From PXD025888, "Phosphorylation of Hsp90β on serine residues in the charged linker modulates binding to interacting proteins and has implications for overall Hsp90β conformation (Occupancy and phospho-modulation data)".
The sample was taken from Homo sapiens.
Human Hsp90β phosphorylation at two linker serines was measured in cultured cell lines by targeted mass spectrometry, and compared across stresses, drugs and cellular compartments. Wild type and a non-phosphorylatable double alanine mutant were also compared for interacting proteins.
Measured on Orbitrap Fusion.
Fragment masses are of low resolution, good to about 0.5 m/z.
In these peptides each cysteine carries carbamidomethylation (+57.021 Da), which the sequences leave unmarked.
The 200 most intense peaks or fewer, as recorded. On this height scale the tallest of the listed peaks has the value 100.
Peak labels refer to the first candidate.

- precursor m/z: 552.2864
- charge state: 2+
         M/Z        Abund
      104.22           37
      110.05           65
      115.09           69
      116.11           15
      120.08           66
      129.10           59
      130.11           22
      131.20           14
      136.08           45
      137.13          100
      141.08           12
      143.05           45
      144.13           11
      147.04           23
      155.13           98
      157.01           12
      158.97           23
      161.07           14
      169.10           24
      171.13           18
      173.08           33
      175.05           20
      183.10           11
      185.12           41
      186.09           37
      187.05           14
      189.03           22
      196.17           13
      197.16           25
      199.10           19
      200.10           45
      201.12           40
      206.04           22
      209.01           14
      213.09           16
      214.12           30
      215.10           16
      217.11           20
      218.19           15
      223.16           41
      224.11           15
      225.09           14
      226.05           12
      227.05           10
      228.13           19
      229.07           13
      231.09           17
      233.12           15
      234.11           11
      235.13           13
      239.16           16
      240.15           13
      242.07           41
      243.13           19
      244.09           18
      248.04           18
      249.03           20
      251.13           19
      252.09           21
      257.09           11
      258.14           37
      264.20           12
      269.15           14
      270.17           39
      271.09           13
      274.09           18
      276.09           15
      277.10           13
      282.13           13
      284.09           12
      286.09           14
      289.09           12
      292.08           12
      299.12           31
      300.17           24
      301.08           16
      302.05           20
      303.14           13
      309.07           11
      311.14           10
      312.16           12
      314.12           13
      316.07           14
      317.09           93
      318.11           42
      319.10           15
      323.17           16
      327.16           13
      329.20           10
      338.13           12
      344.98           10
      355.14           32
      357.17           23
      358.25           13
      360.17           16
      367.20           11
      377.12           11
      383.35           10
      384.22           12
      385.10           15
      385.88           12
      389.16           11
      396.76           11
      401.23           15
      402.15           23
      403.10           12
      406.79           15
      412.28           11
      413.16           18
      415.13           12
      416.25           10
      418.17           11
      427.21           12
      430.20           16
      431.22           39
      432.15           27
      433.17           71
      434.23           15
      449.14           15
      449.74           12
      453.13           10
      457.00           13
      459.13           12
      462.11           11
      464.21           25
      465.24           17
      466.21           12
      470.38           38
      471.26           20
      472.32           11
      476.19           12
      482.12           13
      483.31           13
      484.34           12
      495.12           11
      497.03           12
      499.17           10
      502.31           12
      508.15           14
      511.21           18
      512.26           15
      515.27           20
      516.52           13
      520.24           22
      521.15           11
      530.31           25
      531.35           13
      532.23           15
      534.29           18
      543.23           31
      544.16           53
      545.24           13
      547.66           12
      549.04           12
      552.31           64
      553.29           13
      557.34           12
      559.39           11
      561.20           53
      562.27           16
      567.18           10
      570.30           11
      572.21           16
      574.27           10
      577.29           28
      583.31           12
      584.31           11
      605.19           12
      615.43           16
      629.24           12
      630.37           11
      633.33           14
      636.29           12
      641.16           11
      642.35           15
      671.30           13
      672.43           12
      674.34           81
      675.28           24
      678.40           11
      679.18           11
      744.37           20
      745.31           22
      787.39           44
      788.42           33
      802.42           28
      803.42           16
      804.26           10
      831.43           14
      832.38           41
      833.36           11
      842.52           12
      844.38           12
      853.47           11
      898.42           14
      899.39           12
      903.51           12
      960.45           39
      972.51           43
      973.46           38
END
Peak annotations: 155.13 y(1); 270.17 y(2); 433.17 y(3); 561.20 y(4); 674.34 y(5); 787.39 y(6); 972.51 y(8); 189.03 b(2); 317.09 b(3); 430.20 b(4); 671.30 b(6); 137.13 y(1)-H2O; 299.12 b(3)-H2O; 413.16 b(4)-NH3; 161.07 a(2); 289.09 a(3); 136.08 Imm-Y; 434.23 y(3) isotope; 562.27 y(4) isotope; 675.28 y(5) isotope
Sequence: MGQIIQYDK[Label:13C(6)15N(2)]
Est. probability: 0.99
Formula: C42[13C]6H78N10[15N]2O15S | Monoisotopic mass: 1102.5572 Da | Error: +0.9 ppm | Intensity explained: 20% | Cleavages seen: 8 of 8 | Protein match: Probable E3 ubiquitin-protein ligase HERC4 (HERC4, Q5GLZ8) | Species: Homo sapiens | Order not fixed by the main ion series: none